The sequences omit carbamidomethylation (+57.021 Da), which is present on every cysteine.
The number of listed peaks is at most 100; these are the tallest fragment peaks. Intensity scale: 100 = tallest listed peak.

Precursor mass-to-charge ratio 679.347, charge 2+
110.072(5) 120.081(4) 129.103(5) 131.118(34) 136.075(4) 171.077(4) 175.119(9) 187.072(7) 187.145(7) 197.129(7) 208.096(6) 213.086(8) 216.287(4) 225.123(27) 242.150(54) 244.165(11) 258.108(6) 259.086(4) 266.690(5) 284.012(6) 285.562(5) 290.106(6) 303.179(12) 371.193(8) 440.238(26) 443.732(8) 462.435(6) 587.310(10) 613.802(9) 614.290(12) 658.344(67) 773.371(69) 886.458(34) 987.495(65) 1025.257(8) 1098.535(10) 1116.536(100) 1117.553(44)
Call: LQETIDAFHQR
Conf.: firm, 99%
Modified residues: none | Explained intensity: 76% | Protein: FYVE, RhoGEF and PH domain-containing protein 4 (FGD4, Q96M96) | Residues: 516-526 | Species: Homo sapiens | Precursor neutral mass: 1356.679 Da
Labelled peaks: 175.119 (y1) | 303.179 (y2) | 440.238 (y3) | 587.310 (y4) | 658.344 (y5) | 773.371 (y6) | 886.458 (y7) | 443.732 (y7^2) | 987.495 (y8) | 1116.536 (y9) | 242.150 (b2) | 371.193 (b3) | 1098.535 (y9-H2O) | 613.802 (y10-H2O^2) | 614.290 (y10-NH3^2) | 225.123 (b2-NH3) | 187.072 (internal-DA) | 258.108 (internal-QE) | 110.072 (immonium H) | 120.081 (immonium F)

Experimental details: The sample was prepared from Homo sapiens. Fragmentation method: HCD.